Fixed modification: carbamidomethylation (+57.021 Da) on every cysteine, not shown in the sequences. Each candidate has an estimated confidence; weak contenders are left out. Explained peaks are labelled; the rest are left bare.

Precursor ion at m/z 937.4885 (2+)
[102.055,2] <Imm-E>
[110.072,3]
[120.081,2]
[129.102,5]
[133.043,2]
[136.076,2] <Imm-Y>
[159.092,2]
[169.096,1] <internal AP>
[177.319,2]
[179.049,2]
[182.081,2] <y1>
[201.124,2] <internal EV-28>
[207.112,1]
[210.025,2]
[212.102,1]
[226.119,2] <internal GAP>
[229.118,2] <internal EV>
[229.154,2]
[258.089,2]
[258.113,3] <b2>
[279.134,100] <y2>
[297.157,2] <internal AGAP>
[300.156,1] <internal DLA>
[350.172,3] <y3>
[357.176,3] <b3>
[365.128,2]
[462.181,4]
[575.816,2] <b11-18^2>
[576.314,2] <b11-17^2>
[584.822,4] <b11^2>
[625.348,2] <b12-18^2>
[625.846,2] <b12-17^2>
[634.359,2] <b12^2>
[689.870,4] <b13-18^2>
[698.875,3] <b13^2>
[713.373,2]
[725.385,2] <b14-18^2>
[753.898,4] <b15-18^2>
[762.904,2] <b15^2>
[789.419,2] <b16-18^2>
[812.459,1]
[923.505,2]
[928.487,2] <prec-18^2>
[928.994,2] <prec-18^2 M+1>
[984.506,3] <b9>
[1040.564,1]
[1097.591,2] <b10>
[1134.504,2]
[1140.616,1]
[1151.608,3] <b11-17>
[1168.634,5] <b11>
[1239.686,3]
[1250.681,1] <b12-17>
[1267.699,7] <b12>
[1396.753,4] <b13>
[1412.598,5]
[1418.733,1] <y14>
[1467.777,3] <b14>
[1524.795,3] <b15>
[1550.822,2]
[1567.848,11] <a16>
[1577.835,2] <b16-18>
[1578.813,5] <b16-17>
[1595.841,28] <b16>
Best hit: QEVVGIRSDLAVEAGAPY
Assignment confidence: confident, 99%
Molecular formula: C82H132N22O28; Error: +2.3 ppm; Cleavages seen: 12 of 17; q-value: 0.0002; Species: Homo sapiens; Neutral mass: 1872.962 Da; Order not shown by the fragments: Q1-E2, G5-D9

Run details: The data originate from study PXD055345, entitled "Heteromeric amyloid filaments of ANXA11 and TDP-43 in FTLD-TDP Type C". The biological material was derived from Homo sapiens. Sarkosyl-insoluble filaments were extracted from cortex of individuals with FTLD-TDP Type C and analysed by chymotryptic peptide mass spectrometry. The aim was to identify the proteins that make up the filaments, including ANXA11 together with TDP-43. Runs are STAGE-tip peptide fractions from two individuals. Sample conditions: material: prefrontal cortex, sarkosyl-insoluble filament extract; clinical group: FTLD-TDP type C; extract: sarkosyl-insoluble, chymotrypsin digest; fraction: 3. Protease used: chymotrypsin. Mass spectrometer Q Exactive Plus, fragmentation HCD.